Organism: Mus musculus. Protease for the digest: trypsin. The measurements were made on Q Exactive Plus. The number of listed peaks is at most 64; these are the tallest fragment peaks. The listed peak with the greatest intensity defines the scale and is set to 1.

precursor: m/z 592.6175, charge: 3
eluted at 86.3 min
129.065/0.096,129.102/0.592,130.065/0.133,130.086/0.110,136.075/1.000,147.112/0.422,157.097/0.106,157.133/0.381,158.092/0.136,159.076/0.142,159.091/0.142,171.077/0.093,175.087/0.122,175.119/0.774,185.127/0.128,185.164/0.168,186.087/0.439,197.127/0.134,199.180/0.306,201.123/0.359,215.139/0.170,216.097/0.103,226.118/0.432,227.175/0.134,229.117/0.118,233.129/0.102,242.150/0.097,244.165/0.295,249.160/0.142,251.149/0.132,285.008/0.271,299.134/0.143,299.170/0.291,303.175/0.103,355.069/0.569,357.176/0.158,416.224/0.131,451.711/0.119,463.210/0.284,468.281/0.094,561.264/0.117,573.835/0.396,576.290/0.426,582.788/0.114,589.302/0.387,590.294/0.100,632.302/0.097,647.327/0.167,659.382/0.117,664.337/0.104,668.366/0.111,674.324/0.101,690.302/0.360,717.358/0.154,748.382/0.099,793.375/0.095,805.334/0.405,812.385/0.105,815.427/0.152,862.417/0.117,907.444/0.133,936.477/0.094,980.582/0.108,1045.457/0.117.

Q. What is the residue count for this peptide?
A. 15 amino acid residues.

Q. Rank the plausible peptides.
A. DAPQPYELNTAINC(pam)R, probability 0.90

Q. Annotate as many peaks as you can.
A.
175.119 y1
175.087 y2^2
463.210 y3
576.290 y4
647.327 y5
748.382 y6
862.417 y7
158.092 y1-17
674.324 y11-17^2
159.076 a2
299.170 internal AIN
357.176 internal ELN
136.075 immonium Y

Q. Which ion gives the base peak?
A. mz=136.075; ion=immonium Y; description=the immonium ion of tyrosine

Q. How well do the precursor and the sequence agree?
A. Error -0.1 ppm vs. calculated m/z 592.6176.

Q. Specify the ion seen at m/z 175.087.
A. Ion y2^2 is the peak at m/z 175.087: the last 2 residues (CR), charge 2+.